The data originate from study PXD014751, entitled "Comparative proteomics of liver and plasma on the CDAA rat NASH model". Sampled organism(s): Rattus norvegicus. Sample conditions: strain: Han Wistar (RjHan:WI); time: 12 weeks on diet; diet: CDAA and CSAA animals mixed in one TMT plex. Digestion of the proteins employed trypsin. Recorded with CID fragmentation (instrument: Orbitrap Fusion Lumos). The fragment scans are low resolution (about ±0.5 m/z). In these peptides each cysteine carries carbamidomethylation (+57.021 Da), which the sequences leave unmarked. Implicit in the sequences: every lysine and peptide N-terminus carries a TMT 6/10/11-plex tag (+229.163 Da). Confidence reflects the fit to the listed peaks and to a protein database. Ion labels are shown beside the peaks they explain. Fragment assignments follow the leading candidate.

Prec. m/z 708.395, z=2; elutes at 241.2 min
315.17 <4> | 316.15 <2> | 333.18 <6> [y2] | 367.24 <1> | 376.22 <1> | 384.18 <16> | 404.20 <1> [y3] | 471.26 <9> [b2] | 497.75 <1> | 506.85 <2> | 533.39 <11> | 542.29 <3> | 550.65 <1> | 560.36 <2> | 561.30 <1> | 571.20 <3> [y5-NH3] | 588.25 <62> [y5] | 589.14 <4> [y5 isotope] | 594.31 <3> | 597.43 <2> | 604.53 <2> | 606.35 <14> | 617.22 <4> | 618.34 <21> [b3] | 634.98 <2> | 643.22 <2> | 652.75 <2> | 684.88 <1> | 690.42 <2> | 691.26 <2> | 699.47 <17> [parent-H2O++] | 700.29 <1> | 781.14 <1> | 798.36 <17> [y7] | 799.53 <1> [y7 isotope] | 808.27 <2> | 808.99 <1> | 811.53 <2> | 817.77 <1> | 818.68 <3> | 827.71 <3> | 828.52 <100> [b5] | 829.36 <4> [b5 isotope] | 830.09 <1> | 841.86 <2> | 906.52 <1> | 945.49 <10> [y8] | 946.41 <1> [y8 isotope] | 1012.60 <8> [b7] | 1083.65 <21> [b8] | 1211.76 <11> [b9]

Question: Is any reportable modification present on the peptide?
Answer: Negative.

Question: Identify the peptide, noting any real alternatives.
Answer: LQFPLPSAQW
Confidence: very high
Also possible: none

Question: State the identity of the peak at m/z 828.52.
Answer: Ion: b5. m/z: 828.52. Corresponds to the first 5 residues (LQFPL), charge 1+.

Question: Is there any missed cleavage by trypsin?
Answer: Count: 0.

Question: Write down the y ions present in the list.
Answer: y2, y3, y5, y7 and y8.